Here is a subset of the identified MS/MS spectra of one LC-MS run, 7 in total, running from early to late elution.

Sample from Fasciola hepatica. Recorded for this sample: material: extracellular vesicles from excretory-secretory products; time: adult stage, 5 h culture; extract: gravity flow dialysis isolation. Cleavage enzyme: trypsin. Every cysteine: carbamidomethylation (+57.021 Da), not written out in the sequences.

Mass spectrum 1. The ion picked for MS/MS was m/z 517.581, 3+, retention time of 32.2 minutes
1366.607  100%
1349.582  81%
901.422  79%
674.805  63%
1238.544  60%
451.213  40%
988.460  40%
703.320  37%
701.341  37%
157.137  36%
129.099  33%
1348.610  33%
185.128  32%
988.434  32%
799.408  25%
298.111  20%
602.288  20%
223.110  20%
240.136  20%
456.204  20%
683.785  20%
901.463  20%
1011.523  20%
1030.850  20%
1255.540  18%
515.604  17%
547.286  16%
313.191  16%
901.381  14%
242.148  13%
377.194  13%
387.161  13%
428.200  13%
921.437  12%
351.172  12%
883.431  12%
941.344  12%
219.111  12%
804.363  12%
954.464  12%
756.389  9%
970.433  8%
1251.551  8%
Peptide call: AIQSYSPTTASCHK, strong, 90%
Modifications: only the fixed ones
Formula: C65H103N19O23S
Calculated mass: 1549.7195 Da
Cleavages seen: 6 of 13
Protein's organism: Fasciola hepatica
Stretches of unproven order: A1-I2, S4-Y5, T9-K14
Matched peaks: 703.32 (y6), 804.36 (y7), 901.42 (y8), 451.21 (y8²⁺), 988.46 (y9), 1238.54 (y11), 1366.61 (y12), 456.20 (y12³⁺), 185.13 (b2), 313.19 (b3), 970.43 (y9-H2O), 1348.61 (y12-H2O), 1349.58 (y12-NH3), 674.81 (y12-H2O²⁺), 242.15 (int(IQ))

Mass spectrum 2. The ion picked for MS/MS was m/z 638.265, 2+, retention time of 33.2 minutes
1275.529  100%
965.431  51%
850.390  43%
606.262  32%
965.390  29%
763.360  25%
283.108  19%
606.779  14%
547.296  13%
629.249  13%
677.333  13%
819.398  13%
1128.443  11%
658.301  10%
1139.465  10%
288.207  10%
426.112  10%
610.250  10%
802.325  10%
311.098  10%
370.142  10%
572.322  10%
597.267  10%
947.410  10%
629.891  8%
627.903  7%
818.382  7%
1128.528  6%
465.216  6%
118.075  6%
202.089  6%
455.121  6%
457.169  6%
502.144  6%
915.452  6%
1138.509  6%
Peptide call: M[+15.9949]YDSSEDLSGR, strong, 90%
Modifications: oxidation on M1
Formula: C50H78N14O23S
Calculated mass: 1274.5085 Da
Cleavages seen: 3 of 10
Protein's organism: Fasciola hepatica
Stretches of unproven order: M1-Y2, S5-R11
Matched peaks: 763.36 (y7), 850.39 (y8), 965.43 (y9), 947.41 (y9-H2O), 283.11 (a2), 606.26 (precursor-CH4SO²⁺), 629.25 (precursor-H2O²⁺)

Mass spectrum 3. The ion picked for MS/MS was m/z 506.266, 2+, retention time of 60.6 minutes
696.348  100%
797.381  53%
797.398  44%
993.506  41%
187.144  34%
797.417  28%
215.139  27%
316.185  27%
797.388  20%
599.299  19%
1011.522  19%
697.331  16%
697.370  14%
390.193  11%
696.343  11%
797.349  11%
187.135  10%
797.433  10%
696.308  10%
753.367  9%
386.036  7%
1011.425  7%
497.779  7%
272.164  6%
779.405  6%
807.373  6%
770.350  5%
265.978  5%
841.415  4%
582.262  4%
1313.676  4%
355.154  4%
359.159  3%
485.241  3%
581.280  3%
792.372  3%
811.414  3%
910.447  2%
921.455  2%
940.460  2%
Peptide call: TLTPNFYR, strong, 90%
Modifications: none
Formula: C47H70N12O13
Calculated mass: 1010.5185 Da
Cleavages seen: 3 of 7
Protein's organism: Fasciola hepatica
Stretches of unproven order: T1-L2, N5-R8
Matched peaks: 599.30 (y4), 696.35 (y5), 797.40 (y6), 215.14 (b2), 316.19 (b3), 581.28 (y4-H2O), 582.26 (y4-NH3), 390.19 (y6-H2O²⁺), 187.14 (a2), 1011.52 (precursor)

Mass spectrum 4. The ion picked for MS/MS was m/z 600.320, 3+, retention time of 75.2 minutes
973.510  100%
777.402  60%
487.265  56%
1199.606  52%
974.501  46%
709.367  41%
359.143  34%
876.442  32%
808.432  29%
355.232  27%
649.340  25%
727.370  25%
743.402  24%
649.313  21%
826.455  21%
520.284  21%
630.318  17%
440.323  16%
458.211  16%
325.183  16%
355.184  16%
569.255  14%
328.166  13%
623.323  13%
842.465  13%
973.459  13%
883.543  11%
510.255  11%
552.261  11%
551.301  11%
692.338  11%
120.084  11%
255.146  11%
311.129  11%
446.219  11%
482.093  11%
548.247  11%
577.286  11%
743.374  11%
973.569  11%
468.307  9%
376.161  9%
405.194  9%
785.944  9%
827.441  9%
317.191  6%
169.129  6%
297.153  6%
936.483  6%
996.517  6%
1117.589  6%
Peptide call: QIAQQASVPVQEFTPR, strong, 90%
Modifications: none
Formula: C79H127N23O25
Calculated mass: 1797.9373 Da
Cleavages seen: 6 of 15
Protein's organism: Fasciola hepatica
Stretches of unproven order: Q1-S7, F13-R16
Matched peaks: 520.28 (y4), 649.34 (y5), 777.40 (y6), 876.44 (y7), 973.51 (y8), 487.27 (y8²⁺), 727.37 (b7), 826.46 (b8), 255.15 (y2-NH3), 827.44 (y15-NH3²⁺), 551.30 (b5-H2O), 623.32 (b6-NH3), 709.37 (b7-H2O), 808.43 (b8-H2O), 328.17 (int(AQQ)), 120.08 (F immonium)

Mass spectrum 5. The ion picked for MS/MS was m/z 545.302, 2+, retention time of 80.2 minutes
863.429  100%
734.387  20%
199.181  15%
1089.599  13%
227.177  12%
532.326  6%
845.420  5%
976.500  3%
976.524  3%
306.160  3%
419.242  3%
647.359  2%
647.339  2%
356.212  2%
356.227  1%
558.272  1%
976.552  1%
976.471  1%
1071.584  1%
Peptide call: LIESDLIMR, very strong, 99%
Modifications: none
Formula: C47H84N12O15S
Calculated mass: 1088.5900 Da
Cleavages seen: 7 of 8
Stretches of unproven order: M8-R9
Matched peaks: 306.16 (y2), 419.24 (y3), 532.33 (y4), 647.36 (y5), 734.39 (y6), 863.43 (y7), 976.52 (y8), 227.18 (b2), 356.21 (b3), 558.27 (b5), 845.42 (y7-H2O), 199.18 (a2), 1089.60 (precursor)

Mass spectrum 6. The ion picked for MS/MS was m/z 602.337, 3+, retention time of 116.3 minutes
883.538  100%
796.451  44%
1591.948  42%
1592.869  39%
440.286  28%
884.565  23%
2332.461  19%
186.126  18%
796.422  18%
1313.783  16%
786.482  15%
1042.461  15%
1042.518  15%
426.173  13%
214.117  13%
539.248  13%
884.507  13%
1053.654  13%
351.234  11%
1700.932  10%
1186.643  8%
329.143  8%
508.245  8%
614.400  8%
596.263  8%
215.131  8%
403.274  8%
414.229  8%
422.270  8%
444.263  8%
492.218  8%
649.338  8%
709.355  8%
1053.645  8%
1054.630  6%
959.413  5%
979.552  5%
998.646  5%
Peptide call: NVDYFLGIPFAKPPVK, strong, 90%
Modifications: none
Formula: C89H133N19O21
Calculated mass: 1803.9923 Da
Cleavages seen: 7 of 15
Protein's organism: Fasciola hepatica
Stretches of unproven order: N1-V2, F5-L6, G7-I8, F10-K12, P13-K16
Matched peaks: 440.29 (y4), 786.48 (y7), 883.54 (y8), 1053.65 (y10), 1313.78 (y12), 796.45 (y14²⁺), 214.12 (b2), 329.14 (b3), 492.22 (b4), 186.13 (a2), 444.26 (int(PFAK)), 539.25 (int(DYFL))

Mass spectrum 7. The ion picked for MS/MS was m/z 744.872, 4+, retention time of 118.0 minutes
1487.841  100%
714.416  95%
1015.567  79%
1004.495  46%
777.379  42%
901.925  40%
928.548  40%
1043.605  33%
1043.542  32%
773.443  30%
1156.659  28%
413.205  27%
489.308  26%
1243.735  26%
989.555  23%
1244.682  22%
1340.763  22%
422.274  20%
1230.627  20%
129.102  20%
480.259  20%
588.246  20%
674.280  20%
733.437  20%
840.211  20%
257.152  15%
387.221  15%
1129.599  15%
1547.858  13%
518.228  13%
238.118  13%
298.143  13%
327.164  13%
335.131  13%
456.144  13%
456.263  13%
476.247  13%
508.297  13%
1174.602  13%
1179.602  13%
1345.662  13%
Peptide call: AINPEAGFFGVAPGTAMDTNPNAMLTIQK, strong, 90%
Modifications: none
Formula: C131H206N34O41S2
Calculated mass: 2975.4521 Da
Cleavages seen: 8 of 28
Stretches of unproven order: A1-G10, V11-A12, P13-M17, P21-A23, M24-L25, T26-K29
Matched peaks: 489.31 (y4), 733.44 (y6), 1015.57 (y9), 508.30 (y9²⁺), 1129.60 (y10), 1230.63 (y11), 1345.66 (y12), 901.93 (y17²⁺), 1004.50 (b10), 1174.60 (b12), 129.10 (y1-H2O), 298.14 (int(PEA))